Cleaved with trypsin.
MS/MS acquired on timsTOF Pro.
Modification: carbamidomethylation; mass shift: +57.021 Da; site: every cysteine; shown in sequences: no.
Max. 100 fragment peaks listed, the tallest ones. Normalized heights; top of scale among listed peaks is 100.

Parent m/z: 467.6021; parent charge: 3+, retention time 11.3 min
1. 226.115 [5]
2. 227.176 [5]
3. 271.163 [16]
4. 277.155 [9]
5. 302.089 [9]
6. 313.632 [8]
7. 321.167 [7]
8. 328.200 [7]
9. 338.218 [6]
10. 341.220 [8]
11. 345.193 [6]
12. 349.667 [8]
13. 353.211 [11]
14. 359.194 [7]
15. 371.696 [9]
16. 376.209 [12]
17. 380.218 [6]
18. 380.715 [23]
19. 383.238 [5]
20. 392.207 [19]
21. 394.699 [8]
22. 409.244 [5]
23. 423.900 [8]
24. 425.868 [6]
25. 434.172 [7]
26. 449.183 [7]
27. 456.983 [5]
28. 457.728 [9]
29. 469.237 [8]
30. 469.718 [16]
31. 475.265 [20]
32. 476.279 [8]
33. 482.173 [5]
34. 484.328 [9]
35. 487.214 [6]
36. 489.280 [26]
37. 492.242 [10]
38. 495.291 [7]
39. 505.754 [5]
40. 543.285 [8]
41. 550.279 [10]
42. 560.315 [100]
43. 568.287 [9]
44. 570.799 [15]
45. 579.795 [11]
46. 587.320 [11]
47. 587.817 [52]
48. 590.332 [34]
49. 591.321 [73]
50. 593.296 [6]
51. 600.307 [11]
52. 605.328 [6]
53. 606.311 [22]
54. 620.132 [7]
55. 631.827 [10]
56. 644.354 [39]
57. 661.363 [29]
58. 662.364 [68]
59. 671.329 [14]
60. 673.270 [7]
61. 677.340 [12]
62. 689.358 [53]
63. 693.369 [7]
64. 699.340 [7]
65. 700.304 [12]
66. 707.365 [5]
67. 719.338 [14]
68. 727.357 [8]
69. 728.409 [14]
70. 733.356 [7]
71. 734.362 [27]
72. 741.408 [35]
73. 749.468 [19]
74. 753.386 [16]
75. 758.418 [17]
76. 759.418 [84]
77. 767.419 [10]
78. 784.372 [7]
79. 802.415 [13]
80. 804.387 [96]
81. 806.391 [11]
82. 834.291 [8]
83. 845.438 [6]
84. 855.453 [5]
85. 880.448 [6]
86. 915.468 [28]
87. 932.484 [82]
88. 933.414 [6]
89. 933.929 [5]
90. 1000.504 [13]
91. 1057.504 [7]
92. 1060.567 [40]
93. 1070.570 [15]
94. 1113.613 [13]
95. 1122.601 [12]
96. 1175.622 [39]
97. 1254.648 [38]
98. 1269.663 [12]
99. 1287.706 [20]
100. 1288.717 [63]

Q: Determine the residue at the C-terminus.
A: That is arginine (R).

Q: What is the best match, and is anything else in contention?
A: LLNKKDEGQSIR
Confidence in the match: 0.99

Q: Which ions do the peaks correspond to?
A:
227.176  b2
341.220  b3
484.328  int LNKK
543.285  y5-NH3
560.315  y5
587.817  y10^2
605.328  b11-NH3^2
644.354  y11^2
689.358  y6
804.387  y7
915.468  y8-NH3
932.484  y8
1060.567  y9
1287.706  y11

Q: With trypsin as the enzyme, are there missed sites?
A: After K4 and K5; 2 in total.

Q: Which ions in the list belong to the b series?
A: b2 and b3.

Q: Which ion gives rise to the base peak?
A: m/z 560.315 is labelled y5, which refers to the last 5 residues (GQSIR), charge 1+.